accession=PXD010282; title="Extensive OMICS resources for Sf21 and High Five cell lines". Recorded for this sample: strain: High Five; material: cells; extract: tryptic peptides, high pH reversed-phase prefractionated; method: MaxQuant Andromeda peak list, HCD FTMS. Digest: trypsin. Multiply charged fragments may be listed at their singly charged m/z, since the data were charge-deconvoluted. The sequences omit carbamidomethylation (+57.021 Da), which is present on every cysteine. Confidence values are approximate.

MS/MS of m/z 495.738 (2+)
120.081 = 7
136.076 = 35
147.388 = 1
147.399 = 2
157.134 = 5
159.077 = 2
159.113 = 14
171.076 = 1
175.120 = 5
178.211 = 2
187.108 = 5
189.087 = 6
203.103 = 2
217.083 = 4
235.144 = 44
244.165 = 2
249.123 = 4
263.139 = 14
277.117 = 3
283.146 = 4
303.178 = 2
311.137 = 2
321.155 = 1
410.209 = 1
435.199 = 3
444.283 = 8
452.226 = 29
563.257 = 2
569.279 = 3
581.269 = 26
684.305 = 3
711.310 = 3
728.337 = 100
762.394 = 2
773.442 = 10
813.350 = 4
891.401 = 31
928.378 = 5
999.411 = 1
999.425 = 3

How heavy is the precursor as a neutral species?
989.461 Da, calculated as (m/z − 1.00728) × 2.

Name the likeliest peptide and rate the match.
VYFEGGYR (prob. 0.99)

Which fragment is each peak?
{"imm F": 120.081, "imm Y": 136.076, "y1+": 175.120, "a2+": 235.144, "int FE-CO": 249.123, "b2+": 263.139, "int FE": 277.117, "int YF-CO": 283.146, "int YF": 311.137, "y2-NH3+": 321.155, "b3+": 410.209, "y4-NH3+": 435.199, "y4+": 452.226, "y5-H2O+": 563.257, "y5+": 581.269, "y6-NH3+": 711.310, "y6+": 728.337, "y7+": 891.401}

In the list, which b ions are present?
b2 and b3.